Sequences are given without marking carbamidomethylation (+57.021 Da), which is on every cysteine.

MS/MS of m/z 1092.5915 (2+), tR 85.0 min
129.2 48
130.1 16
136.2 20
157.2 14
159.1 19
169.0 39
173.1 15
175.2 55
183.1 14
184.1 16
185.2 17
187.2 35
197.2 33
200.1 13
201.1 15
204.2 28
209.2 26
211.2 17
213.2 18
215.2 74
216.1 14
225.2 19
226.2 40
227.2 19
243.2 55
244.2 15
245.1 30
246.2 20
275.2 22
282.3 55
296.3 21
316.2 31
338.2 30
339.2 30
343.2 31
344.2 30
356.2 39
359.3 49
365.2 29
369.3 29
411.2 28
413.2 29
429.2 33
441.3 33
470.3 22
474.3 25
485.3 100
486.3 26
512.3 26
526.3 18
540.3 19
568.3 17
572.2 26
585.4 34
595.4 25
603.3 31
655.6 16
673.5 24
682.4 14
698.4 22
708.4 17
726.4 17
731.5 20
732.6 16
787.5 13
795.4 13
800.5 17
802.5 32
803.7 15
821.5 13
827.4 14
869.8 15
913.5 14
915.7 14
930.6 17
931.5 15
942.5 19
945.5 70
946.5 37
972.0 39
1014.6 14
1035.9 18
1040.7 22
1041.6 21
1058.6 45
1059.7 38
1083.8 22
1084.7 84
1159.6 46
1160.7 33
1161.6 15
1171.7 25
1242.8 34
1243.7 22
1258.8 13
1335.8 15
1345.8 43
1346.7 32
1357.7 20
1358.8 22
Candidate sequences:
#1 ITVDEPAISVTIGTNTSPLAGK (high)
Monoisotopic mass: 2183.1685 Da
Precursor mass error: -0.0 ppm
Intensity explained: 34%
Matched peaks: 187.2 -> a2 | 197.2 -> b2-18 | 204.2 -> y2 | 215.2 -> b2 | 275.2 -> y3 | 296.3 -> b3-18 | 411.2 -> b4-18 | 429.2 -> b4 | 485.3 -> y5 | 486.3 -> y5 iso1 | 540.3 -> b5-18 | 572.2 -> y6 | 673.5 -> y7 or y14^2 | 698.4 -> a7 | 708.4 -> b7-18 | 726.4 -> b7 | 787.5 -> y8 | 821.5 -> b8-18 | 945.5 -> y10 | 946.5 -> y10 iso1 | 1058.6 -> y11 | 1059.7 -> y11 iso1 | 1083.8 -> p-18^2 | 1159.6 -> y12 | 1160.7 -> y12 iso1 | 1258.8 -> y13 | 1345.8 -> y14 | 1346.7 -> y14 iso1

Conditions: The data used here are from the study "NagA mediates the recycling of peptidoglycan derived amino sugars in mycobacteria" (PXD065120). Sample: Mycolicibacterium smegmatis. Experimental condition: material: whole cells; medium: Middlebrook 7H9; time: mid-exponential phase (OD600 0.8); genotype: wild type. Proteins were cut into peptides with trypsin. Measurements were performed with Orbitrap Fusion as the instrument. The fragment scans are low resolution (about ±0.5 m/z).